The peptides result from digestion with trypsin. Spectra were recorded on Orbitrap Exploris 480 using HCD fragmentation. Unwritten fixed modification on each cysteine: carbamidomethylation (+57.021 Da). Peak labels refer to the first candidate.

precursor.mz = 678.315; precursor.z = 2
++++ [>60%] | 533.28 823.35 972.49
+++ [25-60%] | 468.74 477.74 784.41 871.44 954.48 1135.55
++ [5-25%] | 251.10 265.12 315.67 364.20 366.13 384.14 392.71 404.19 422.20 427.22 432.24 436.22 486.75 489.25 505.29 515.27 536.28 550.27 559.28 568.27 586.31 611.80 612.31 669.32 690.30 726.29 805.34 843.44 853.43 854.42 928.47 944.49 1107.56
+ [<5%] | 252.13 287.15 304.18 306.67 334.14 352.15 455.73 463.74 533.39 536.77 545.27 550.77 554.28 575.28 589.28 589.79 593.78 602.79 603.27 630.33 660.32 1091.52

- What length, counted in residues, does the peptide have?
  Length: 13 residues.

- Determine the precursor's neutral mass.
  A neutral mass of 1354.615 Da follows from (m/z − 1.00728) × 2.

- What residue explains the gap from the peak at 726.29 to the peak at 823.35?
  Difference 97.06, in line with proline (P) (residue mass 97.05).

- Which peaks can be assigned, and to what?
  384.14: y3 +YSD; 726.29: y7; 823.35: y8 +P; 304.18: b2 +FR; 432.24: b4 +GA; 533.28: b5 +T; 630.33: b6 +P; 315.67: b6++; 364.20: b7++ +P; 784.41: b8 +G; 392.71: b8++; 871.44: b9 +S; 436.22: b9++; 972.49: b10 +T; 486.75: b10++; 1135.55: b11 +Y; 611.80: b12++ +S; 366.13: y3-H2O; 805.34: y8-H2O; 287.15: b2-NH3; 515.27: b5-H2O; 306.67: b6-H2O++; 853.43: b9-H2O; 854.42: b9-NH3; 427.22: b9-H2O++; 954.48: b10-H2O; 477.74: b10-H2O++; 559.28: b11-H2O++; 602.79: b12-H2O++; 505.29: a5; 843.44: a9; 944.49: a10; 1107.56: a11; 251.10: internal YS; 252.13: internal PPG; 265.12: internal TY; 334.14: internal STY-H2O; 352.15: internal STY; 603.27: internal PPGSTY

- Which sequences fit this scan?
  1. FRGATPPGSTYSD (near certain, 99%)

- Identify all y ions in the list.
  y3, y7 and y8.

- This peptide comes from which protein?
  Cytochrome-c oxidase (BHS09_30465, A0AAE6KUZ3), residues 105 to 117 (not unique: other genes encoding it, 1).

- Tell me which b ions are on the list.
  b2, b4, b5, b6, b7, b8, b9, b10, b11 and b12.